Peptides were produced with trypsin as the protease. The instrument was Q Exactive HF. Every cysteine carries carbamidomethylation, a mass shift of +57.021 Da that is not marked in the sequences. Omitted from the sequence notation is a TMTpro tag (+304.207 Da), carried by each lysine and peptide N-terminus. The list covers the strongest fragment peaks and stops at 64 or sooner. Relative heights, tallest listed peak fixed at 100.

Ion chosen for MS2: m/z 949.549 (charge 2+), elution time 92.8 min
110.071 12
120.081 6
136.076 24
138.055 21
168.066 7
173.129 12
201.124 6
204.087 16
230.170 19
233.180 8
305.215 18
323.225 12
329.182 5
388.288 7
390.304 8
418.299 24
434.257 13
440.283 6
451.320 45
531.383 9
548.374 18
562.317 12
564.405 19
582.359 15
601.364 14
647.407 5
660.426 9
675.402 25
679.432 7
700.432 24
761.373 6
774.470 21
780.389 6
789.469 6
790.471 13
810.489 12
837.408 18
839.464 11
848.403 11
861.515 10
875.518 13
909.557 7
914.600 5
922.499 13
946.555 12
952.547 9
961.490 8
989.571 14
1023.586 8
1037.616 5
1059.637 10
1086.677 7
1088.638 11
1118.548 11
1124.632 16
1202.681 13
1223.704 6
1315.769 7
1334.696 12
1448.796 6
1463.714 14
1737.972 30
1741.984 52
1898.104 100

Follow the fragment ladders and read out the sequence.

Converting the precursor at m/z 949.549 (2+) to neutral mass gives 1897.083 Da.

y series from the C-terminal end, starting value H2O + H+ (19.018):
y1 451.320: +432.302 = K(+304.21)
y2 564.405: +113.085 = L/I
y3 679.432: +115.027 = D
y4 839.464: +160.032 = C(+57.02)
y5 952.547: +113.083 = L/I
y6 1023.586: +71.039 = A
y7 1124.632: +101.046 = T
y8 1223.704: +99.072 = V
From the end of the y ladder to the whole peptide (MH+): 674.39 = an open gap

Beginning at a proton (1.007), read the b ions from the N-terminus:
b1 434.257: +433.250 = E with the terminal +304.21
b2 562.317: +128.060 = Q
b3 675.402: +113.085 = L/I
b4 774.470: +99.068 = V
b5 875.518: +101.048 = T
b6 946.555: +71.037 = A
b7 1059.637: +113.082 = L/I
b9 1334.696: +275.059 = possibly C(+57.02) + D
What remains between the final b ion and the whole peptide (MH+, less water)? 545.38 = possibly K(+304.21) + L/I

EQLVTALCDIK, calculated mass 1897.084 Da, is the peptide that was matched. Caveat: nothing in these steps tells L from I.

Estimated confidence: confident
Peak assignments: 451.32 [y1] | 564.41 [y2] | 679.43 [y3] | 839.46 [y4] | 952.55 [y5] | 1023.59 [y6] | 1124.63 [y7] | 1223.70 [y8] | 434.26 [b1] | 562.32 [b2] | 675.40 [b3] | 774.47 [b4] | 875.52 [b5] | 946.56 [b6] | 1059.64 [b7] | 1334.70 [b9] | 647.41 [a3] | 1898.10 [prec] | 305.22 [tag ion]